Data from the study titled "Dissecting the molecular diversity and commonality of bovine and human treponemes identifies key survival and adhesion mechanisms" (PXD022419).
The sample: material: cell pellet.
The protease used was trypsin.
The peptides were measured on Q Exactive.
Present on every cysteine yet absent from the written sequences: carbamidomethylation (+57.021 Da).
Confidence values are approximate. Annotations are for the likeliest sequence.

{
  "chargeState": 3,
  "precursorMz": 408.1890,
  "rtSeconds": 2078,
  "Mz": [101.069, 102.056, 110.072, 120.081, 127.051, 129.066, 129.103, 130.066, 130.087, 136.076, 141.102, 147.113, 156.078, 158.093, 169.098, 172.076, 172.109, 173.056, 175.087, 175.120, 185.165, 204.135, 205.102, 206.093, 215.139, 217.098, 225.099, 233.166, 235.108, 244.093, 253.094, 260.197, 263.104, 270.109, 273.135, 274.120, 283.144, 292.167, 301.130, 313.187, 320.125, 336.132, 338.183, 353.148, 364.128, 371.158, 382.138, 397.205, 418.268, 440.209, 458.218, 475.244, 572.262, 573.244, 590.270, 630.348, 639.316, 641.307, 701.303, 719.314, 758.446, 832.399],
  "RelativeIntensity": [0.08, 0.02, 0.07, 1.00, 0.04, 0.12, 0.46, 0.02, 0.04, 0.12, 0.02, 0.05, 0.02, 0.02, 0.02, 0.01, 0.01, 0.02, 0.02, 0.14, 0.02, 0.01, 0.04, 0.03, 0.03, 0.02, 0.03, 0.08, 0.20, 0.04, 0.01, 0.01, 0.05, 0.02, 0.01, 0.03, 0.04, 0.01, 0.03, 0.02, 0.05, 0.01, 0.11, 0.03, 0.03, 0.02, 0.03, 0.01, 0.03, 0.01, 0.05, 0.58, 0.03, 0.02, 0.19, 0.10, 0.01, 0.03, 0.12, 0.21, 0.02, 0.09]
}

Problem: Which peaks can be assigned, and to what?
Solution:
y1: 175.120
y2: 338.183
y3: 475.244
y4: 590.270
y5: 719.314
y6: 832.399
b2: 129.066
b3: 244.093
y1-NH3: 158.093
y3-NH3: 458.218
y4-H2O: 572.262
y4-NH3: 573.244
y5-H2O: 701.303
a2: 101.069
internal GD: 173.056
internal N(deam)H-CO: 225.099
internal DF-CO: 235.108
internal N(deam)H: 253.094
internal DF: 263.104
internal HY-CO: 273.135
internal HY: 301.130
internal GDF: 320.125
internal EN(deam)H-H2O: 364.128
internal EN(deam)H: 382.138
imm. E: 102.056
imm. H: 110.072
imm. F: 120.081
imm. Y: 136.076

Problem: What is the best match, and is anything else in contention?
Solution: AGDFLEN(deam)HYR
Conf.: 99%

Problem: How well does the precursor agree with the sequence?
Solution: The calculated m/z equals 408.1878; accordingly, the error equals +3.0 ppm.

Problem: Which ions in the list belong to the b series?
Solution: b2 and b3.

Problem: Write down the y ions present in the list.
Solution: y1, y2, y3, y4, y5 and y6.

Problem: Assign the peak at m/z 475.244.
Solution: m/z 475.244 = y3; the last 3 residues (HYR), charge 1+.